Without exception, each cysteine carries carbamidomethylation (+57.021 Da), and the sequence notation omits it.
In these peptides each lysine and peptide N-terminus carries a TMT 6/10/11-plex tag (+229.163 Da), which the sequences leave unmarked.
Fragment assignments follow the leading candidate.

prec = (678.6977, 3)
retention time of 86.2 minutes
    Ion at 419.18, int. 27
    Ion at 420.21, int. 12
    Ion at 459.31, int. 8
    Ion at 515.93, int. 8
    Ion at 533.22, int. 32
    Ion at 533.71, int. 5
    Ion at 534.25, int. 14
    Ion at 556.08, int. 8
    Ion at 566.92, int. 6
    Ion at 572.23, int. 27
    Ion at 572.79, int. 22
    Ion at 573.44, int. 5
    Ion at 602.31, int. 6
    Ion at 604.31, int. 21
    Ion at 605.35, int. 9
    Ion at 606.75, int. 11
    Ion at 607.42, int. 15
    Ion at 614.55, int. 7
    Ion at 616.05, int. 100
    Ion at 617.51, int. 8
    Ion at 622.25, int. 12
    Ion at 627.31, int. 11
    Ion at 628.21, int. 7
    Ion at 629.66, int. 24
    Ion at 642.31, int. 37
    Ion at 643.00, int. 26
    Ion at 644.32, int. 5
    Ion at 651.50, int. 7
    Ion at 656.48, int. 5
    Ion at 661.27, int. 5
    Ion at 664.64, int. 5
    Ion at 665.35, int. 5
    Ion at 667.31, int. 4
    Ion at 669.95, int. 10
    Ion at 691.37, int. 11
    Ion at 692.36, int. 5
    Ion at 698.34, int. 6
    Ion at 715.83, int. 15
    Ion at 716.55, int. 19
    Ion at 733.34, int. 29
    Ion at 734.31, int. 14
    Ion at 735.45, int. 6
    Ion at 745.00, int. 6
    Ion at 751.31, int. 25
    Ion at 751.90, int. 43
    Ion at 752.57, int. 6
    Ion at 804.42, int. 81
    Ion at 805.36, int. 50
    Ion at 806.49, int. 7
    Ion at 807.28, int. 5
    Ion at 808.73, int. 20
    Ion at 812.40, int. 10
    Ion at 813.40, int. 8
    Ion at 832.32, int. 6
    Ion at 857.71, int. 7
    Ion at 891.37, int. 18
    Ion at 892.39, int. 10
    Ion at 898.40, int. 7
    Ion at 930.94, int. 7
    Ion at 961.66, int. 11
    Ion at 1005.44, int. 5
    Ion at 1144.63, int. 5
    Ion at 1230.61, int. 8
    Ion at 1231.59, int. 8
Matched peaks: y3 at 419.18, y4 at 533.22, y5 at 604.31, y6 at 733.34, y8 at 891.37, b5 at 691.37, b8++ at 515.93, b9++ at 572.23, b11++ at 651.50, b12++ at 715.83, b13++ at 751.31, b14++ at 808.73, b11-H2O++ at 642.31, y11-H2O++ or b10-H2O++ at 606.75, b10++ or y11++ at 616.05, b6 or y7 at 804.42, y11 or b10 at 1230.61, y5 M+1 at 605.35, b5 M+1 at 692.36, y6 M+1 at 734.31, y8 M+1 at 892.39
Sequences that fit: {"SSSSLLPELSAEANPFR": "99%"}
Mods: only the fixed ones; Elemental formula: C86[13C]4H145N22[15N]O30; Theoretical neutral mass: 2033.0632 Da; Mass error: +4.0 ppm; Backbone bonds with an ion: 7 of 16; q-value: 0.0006; From protein: Z-ring associated protein G (zapG, P0ADW5); Protein positions: 80-96; Species: Escherichia coli; Order not fixed by the main ion series: S1-L5, L6-E8, S10-A11, P15-R17

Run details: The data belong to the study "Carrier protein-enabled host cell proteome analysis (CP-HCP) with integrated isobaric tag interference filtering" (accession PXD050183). The sample material stems from Escherichia coli. Digestion: trypsin. Mass spectrometer Orbitrap Fusion, fragmentation CID. Fragment tolerance: 0.5 m/z.